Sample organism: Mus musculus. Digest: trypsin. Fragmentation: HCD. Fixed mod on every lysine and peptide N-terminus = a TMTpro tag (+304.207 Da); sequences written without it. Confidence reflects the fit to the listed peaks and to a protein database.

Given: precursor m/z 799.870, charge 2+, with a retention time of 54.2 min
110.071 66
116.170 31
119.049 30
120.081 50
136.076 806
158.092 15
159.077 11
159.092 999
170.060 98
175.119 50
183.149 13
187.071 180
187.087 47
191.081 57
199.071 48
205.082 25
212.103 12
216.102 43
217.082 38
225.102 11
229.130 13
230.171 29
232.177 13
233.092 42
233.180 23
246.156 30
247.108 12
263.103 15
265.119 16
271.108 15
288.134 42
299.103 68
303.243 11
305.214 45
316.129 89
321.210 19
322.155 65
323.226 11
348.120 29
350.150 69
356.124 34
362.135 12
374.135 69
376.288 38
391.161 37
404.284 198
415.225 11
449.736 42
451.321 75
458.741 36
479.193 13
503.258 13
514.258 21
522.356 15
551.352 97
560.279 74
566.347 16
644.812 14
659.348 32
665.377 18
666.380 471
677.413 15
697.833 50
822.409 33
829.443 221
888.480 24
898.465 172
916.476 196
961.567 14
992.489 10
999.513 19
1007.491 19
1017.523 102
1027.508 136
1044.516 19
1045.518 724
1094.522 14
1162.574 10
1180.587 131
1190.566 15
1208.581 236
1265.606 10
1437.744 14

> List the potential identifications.
1) VFDYSEYWEG 0.99

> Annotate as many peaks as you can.
205.08 is y2 +EG, 391.16 is y3 +W, 404.28 is b1 +V, 551.35 is b2 +F, 666.38 is b3 +D, 829.44 is b4 +Y, 916.48 is b5 +S, 1045.52 is b6 +E, 1208.58 is b7 +Y, 187.07 is y2-H2O, 898.47 is b5-H2O, 1027.51 is b6-H2O, 1190.57 is b7-H2O, 376.29 is a1, 888.48 is a5, 1017.52 is a6, 1180.59 is a7, 199.07 is internal SE-H2O, 217.08 is internal SE, 263.10 is internal FD, 288.13 is internal WE-CO, 316.13 is internal WE, 322.16 is internal YW-CO, 350.15 is internal YW, 479.19 is internal EYW, 120.08 is imm. F, 136.08 is imm. Y, 159.09 is imm. W, 305.21 is tag ion

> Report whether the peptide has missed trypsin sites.
Zero missed sites.

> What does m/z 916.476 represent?
The ion observed at m/z 916.476 is b5. It represents the first 5 residues (VFDYS), charge 1+.

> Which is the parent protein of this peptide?
Pyruvate carboxylase, mitochondrial (Pc, Q05920), residues 831 to 840 (shared; other genes: 1).

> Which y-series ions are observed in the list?
y2 and y3.